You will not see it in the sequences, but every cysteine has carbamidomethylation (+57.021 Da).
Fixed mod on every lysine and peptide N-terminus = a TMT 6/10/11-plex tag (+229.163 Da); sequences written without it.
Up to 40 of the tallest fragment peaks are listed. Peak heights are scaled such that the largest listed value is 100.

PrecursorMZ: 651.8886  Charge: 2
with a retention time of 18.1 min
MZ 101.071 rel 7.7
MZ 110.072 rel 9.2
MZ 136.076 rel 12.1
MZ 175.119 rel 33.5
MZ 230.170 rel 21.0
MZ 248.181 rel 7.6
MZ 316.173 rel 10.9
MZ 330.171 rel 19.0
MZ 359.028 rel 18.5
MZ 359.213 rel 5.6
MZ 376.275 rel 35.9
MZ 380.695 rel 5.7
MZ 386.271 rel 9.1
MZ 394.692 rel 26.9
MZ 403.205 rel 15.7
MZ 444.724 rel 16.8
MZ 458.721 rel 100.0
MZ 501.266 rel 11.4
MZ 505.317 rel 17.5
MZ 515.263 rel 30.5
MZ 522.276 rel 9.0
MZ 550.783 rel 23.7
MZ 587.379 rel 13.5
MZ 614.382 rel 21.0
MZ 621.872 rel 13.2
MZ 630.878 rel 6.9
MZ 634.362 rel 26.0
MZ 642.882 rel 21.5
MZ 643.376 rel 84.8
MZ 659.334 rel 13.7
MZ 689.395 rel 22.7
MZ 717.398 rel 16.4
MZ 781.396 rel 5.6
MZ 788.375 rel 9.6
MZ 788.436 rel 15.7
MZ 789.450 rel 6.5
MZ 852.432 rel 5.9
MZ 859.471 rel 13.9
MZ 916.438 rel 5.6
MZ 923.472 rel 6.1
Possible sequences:
1. RLDSVSQIR [90%]
Elemental formula: C52[13C]4H100N17[15N]O17
Matched intensity: 29%
From protein: Protein-glutamate methylesterase/protein-glutamine glutaminase (cheB, A0A6P1ZIT9)
Position in protein: 217-225
Neutral mass: 1301.763 Da
Order not fixed by the main ion series: L2-D3, S4-I8
Annotated peaks: y1 = 175.119, y6 = 689.395, b1 = 386.271, b3 = 614.382, precursor-H2O^2 = 642.882, precursor-NH3^2 = 643.376, immonium Q = 101.071, tag ion = 230.170

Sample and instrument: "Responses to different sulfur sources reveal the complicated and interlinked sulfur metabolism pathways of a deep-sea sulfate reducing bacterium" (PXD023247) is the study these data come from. Derived from Oceanidesulfovibrio marinus. Recorded for this sample: run type: fraction series; strain: CS1; material: cells. Digestion of the proteins employed trypsin. Run on Q Exactive Plus, fragmented with HCD.